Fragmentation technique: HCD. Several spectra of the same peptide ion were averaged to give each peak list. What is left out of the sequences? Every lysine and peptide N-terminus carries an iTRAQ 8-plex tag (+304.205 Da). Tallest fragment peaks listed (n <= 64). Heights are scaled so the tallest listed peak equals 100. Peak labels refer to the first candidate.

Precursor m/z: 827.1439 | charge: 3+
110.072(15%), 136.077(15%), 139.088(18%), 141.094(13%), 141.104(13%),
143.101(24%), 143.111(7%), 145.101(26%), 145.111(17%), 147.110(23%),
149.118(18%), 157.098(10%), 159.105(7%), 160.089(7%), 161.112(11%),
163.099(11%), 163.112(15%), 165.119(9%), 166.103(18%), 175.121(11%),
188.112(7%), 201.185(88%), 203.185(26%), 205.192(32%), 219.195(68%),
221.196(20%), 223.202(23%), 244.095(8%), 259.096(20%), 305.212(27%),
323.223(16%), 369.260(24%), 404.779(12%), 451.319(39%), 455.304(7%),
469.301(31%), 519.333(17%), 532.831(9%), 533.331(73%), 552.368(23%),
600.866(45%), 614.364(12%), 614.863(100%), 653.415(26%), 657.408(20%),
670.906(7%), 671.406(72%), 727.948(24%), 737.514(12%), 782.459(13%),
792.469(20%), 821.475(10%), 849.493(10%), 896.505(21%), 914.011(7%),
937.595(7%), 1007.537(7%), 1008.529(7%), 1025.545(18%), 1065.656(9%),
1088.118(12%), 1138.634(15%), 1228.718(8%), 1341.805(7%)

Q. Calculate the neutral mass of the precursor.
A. 2478.410 Da, which is the difference m/z − 1.00728 multiplied by 3.

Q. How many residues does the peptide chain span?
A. Peptide length = 13 residues.

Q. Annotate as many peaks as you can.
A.
ion	m/z
y1 +K	451.319
y2 +T	552.368
y3 +T	653.415
y4 +E	782.459
y5 +N	896.505
y6 +E	1025.545
y7 +L	1138.634
b1 +K	737.514
b1^2	369.260
b2^2 +A	404.779
b3 +E	937.595
b3^2	469.301
b4 +Q	1065.656
b4^2	533.331
b5 +Y	1228.718
b5^2	614.863
b6 +L	1341.805
b6^2	671.406
b7^2 +L	727.948
b8^2 +E	792.469
b9^2 +N	849.493
b10^2 +E	914.011
y6-H2O	1007.537
precursor-NH3^3	821.475
int EN	244.095
immonium Y	136.077
tag ion	305.212
y6-H2O+i	1008.529

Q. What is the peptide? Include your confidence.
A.
1. KAEQYLLENETTK - 99%

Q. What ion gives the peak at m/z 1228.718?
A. m/z 1228.718, ion b5, the first 5 residues (KAEQY), charge 1+.